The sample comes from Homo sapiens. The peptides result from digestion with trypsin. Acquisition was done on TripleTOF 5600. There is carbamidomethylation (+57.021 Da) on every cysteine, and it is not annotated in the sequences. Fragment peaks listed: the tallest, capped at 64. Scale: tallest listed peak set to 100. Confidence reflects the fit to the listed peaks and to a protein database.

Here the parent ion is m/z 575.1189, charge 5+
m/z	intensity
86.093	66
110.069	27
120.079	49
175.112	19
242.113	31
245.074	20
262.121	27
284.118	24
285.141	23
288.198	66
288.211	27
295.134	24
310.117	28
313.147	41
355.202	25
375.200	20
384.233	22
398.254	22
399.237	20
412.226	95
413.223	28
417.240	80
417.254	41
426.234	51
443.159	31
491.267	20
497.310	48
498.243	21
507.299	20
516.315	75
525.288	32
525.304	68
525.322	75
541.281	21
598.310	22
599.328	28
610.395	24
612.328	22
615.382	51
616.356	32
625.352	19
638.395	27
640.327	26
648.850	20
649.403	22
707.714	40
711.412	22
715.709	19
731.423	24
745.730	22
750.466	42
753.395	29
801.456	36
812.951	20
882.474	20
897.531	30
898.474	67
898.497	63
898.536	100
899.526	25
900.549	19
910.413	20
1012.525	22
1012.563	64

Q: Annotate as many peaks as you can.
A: imm L/I (86.09); imm H (110.07); imm F (120.08); internal-PGS (242.11); y2 (288.20); b4 (355.20); internal-IFN (375.20); y3-H2O (399.24); y3 (417.24); b5 (426.23); a6 (497.31); internal-FNVH (498.24); b6-H2O (507.30); y4 (516.32); b6 (525.30); a7 (610.40); y5 (615.38); b12-NH3++ (616.36); b7 (638.40); y11-NH3++ (640.33); y11++ (648.85); y18+++ (707.71); y7 (801.46); y8 (898.50); b9 (898.54); y9 (1012.53); b10 (1012.56)

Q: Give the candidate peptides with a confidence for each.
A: {"IPGSAVLIFNVHVIDFHNPADVVEIR": 0.99}

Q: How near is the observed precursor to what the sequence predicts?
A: Error +4.8 ppm vs. calculated m/z 575.1161.